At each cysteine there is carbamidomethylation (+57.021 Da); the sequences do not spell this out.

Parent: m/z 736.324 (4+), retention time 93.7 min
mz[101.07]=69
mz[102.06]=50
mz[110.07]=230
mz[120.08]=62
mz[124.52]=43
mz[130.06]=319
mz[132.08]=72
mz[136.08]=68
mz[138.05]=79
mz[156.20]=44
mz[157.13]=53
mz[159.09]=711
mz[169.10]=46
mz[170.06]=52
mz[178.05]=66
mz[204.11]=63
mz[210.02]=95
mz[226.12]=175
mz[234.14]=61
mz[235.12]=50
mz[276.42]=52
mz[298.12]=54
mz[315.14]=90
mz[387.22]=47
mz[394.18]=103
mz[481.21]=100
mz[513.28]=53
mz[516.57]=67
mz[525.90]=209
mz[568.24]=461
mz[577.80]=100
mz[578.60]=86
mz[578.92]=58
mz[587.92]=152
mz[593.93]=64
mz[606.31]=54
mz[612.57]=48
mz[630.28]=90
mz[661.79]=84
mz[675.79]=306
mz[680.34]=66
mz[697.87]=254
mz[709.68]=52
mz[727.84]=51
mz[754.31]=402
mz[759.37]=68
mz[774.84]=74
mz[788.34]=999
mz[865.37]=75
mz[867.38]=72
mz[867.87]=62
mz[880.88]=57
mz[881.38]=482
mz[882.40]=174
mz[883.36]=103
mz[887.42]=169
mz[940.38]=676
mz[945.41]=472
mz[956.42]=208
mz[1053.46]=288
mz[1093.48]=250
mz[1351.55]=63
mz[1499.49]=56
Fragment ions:
| m/z | ion |
|---|---|
| 234.14 | y2 |
| 394.18 | y3 |
| 481.21 | y4 |
| 568.24 | y5 |
| 754.31 | y6 |
| 883.36 | y7 |
| 940.38 | y8 |
| 1053.46 | y9 |
| 169.10 | b2 |
| 513.28 | b5 |
| 956.42 | b9 |
| 1093.48 | b10 |
| 675.79 | b12^2+ |
| 788.34 | b14^2+ |
| 525.90 | b14^3+ |
| 881.38 | b15^2+ |
| 587.92 | b15^3+ |
| 945.41 | b16^2+ |
| 867.87 | y14-H2O^2+ |
| 226.12 | internal PQ |
| 235.12 | internal HP |
| 315.14 | internal QW |
| 101.07 | imm Q |
| 102.06 | imm E |
| 110.07 | imm H |
| 159.09 | imm W |
Possible sequences:
- PASTRPCADHPCPQWQLGEWSSCSK (confidence 99%)
Cleavages seen: 15 of 24
From protein: A disintegrin and metalloproteinase with thrombospondin motifs 1 (ADAMTS1, Q9UHI8)
Position in protein: 898-922
Species: Homo sapiens

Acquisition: The sample under study is from Homo sapiens. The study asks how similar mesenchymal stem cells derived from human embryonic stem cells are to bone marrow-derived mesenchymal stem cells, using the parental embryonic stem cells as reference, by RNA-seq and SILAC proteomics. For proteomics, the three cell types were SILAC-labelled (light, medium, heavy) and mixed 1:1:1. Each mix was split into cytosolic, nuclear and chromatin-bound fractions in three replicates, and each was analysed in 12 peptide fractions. Sample conditions: material: cultured cells; method: SILAC triplex (light, medium, heavy), Q Exactive HCD DDA; mixed cell types: embryonic stem cells, embryonic stem cell-derived MSC, bone marrow-derived MSC; extract: cytosolic protein fraction; fraction: 9. Proteins were cut into peptides with trypsin. Precursors were fragmented using HCD.